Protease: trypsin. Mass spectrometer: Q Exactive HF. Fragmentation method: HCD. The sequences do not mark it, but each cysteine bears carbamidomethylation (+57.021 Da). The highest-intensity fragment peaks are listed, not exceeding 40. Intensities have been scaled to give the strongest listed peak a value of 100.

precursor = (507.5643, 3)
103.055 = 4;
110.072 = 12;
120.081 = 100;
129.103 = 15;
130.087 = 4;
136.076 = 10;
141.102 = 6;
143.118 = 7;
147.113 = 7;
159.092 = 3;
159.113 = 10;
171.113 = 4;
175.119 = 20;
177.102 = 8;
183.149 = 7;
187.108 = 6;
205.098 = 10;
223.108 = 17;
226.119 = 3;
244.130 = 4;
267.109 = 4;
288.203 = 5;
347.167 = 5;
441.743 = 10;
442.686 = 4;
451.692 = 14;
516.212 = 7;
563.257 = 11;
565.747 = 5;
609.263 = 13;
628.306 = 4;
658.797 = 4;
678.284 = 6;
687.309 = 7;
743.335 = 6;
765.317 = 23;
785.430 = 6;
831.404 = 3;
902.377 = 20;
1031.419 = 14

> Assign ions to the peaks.
- 110.07: immonium H
- 120.08: immonium F
- 159.09: immonium W
- 159.11: internal VS-CO
- 175.12: y1
- 177.10: a2
- 187.11: internal VS
- 205.10: b2
- 226.12: internal GVS-H2O
- 244.13: internal GVS
- 267.11: internal EH
- 442.69: y7-H2O++
- 451.69: y7++
- 516.21: y8++
- 563.26: y4
- 565.75: y9++
- 609.26: y10++
- 658.80: y11++
- 678.28: y5
- 687.31: y12++
- 765.32: y6
- 902.38: y7
- 1031.42: y8

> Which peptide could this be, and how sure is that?
FGVSVEHSDSWDR
P(correct): 99%

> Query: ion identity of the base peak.
The ion immonium F accounts for m/z 120.081: the immonium ion of phenylalanine.